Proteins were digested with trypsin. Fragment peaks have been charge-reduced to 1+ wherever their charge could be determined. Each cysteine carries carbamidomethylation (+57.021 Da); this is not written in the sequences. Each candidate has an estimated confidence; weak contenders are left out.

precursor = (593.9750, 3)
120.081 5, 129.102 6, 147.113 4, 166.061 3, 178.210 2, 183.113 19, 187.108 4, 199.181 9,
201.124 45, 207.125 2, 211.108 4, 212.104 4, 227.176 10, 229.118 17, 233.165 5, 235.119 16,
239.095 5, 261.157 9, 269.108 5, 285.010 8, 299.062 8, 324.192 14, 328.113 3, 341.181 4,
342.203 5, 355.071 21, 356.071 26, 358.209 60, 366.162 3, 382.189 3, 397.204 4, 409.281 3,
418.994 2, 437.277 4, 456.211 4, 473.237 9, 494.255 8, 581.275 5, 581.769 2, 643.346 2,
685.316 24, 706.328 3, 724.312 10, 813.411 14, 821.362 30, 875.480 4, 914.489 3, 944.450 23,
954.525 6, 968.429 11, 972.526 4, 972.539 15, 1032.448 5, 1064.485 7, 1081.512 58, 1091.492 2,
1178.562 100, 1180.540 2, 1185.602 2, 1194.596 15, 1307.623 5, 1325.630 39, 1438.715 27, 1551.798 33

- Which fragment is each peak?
  m/z 120.081: imm F
m/z 129.102: y1-H2O
m/z 147.113: y1
m/z 199.181: internal LL-CO
m/z 201.124: a2
m/z 207.125: internal PH-CO
m/z 211.108: b2-H2O
m/z 212.104: internal PN
m/z 227.176: internal LL
m/z 229.118: b2
m/z 235.119: internal PH
m/z 261.157: y2
m/z 269.108: internal HM
m/z 324.192: b3-H2O
m/z 328.113: internal PDD
m/z 341.181: y3-NH3
m/z 342.203: b3
m/z 358.209: y3
m/z 366.162: internal PHM
m/z 382.189: internal FPH
m/z 397.204: internal HMK
m/z 437.277: b4-H2O
m/z 456.211: y4-NH3
m/z 473.237: y4
m/z 494.255: internal PHMK
m/z 581.275: y10-NH3^2+
m/z 685.316: y6
m/z 813.411: y7
m/z 944.450: y8
m/z 1064.485: y9-NH3
m/z 1081.512: y9
m/z 1178.562: y10
m/z 1307.623: y11-H2O
m/z 1325.630: y11
m/z 1438.715: y12
m/z 1551.798: y13

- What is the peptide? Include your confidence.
  1) EVLLFPHMKPDDPNK: 0.99

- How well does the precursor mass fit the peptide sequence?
  The deviation from the calculated m/z of 593.9748 is +0.4 ppm.

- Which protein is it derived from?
  Lysine--tRNA ligase (LOC113493447, A0A7E5VG71, Trichoplusia ni), residues 567 to 581.